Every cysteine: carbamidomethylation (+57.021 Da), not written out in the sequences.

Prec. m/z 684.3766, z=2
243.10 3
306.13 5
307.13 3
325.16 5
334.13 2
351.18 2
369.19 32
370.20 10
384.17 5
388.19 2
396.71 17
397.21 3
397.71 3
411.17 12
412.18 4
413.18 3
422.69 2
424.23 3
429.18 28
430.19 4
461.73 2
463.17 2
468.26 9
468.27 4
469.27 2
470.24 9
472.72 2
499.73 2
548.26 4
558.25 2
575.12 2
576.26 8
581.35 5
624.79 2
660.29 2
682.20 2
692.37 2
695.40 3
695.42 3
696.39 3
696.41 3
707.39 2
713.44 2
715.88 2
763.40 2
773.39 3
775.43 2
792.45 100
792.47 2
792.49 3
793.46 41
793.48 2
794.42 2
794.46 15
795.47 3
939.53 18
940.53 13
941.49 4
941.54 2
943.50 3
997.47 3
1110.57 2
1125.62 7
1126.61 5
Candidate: ELWFPNIVPPR
ID confidence: firm
Other candidates: nothing close
Calculated monoisotopic mass: 1366.7398 Da; Mass error: -0.8 ppm; Neutral mass: 1366.739 Da; Residues whose order the peaks leave open: E1-L2, P9-R11
What each peak is: y3 (369.19), y4 (468.26), y5 (581.35), y6 (695.40), y7 (792.45), y7++ (396.71), y8 (939.53), y8++ (470.24), y9 (1125.62), b2 (243.10), b3 (429.18), b4 (576.26), y3-H2O (351.18), y7-NH3 (775.43), b3-H2O (411.17), b4-H2O (558.25), a4 (548.26), y3 iso1 (370.20), b3 iso1 (430.19), y8 iso1 (940.53), y9 iso1 (1126.61)

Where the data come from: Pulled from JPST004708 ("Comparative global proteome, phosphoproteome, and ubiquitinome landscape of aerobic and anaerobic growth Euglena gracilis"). The sample is from Euglena gracilis. The sample: strain: NIES-48; material: cells; treatment: anaerobic (sealed, dark, no shaking, 2 days); medium: nitrogen-free modified Cramer-Myers medium pH 3.5; extract: K-epsilon-GG ubiquitin remnant peptide enrichment; method: timsTOF HT, 60 min gradient, DDA. Enzyme used for proteolysis: trypsin. Fragments were measured at unit resolution, so match them within 0.5 m/z.